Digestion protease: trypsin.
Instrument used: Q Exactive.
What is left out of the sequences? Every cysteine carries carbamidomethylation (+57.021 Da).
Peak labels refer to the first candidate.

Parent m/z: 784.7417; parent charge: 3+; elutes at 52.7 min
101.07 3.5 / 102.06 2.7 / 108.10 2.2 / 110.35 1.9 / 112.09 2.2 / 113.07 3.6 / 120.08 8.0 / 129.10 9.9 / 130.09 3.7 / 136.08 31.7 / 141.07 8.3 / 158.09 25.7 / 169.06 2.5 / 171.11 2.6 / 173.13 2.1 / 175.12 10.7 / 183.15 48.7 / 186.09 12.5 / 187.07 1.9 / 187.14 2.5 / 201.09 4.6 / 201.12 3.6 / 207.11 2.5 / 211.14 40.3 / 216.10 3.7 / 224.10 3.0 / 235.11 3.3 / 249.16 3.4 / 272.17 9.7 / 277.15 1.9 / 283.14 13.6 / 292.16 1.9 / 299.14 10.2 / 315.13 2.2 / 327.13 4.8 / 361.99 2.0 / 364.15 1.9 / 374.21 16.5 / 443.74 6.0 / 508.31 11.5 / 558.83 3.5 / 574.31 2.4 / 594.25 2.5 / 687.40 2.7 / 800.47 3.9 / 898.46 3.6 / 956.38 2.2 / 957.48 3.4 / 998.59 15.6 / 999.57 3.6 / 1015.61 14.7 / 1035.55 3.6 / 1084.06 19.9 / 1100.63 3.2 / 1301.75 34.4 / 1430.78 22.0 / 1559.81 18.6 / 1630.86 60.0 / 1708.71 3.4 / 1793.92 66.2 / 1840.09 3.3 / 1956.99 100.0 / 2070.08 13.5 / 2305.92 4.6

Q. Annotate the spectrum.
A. y1 175.12, y2 272.17, y8 1015.61, y8^2 508.31, y9^2 558.83, y11 1301.75, y12 1430.78, y13 1559.81, y14 1630.86, y15 1793.92, y16 1956.99, y17 2070.08, y17^2 1035.55, y18^2 1084.06, b2 186.09, b3 283.14, y4-NH3 574.31, y5-NH3 687.40, y6-NH3 800.47, y8-NH3 998.59, b2-NH3 169.06, a2 158.09, internal-PL-CO 183.15, internal-EG 187.07, internal-AE 201.09, internal-YA-CO 207.11, internal-PL 211.14, internal-YA 235.11, internal-LY-CO 249.16, internal-LY 277.15, internal-YY-CO 299.14, internal-EGQ 315.13, internal-YY 327.13, internal-YAE 364.15, internal-PLY 374.21, immonium Q 101.07, immonium E 102.06, immonium R-NH3 112.09, immonium Y 136.08

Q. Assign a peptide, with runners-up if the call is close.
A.
1. NAPLYYAEEGQTPTILYRPR [99%]

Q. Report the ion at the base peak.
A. It is y16 at m/z 1956.99: the last 16 residues (YYAEEGQTPTILYRPR), charge 1+.

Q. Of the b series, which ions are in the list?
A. b2 and b3.

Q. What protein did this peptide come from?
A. WD40 repeat domain-containing protein (HMPREF9195_01898, A0AA87NLL6, Treponema medium), residues 535 to 554.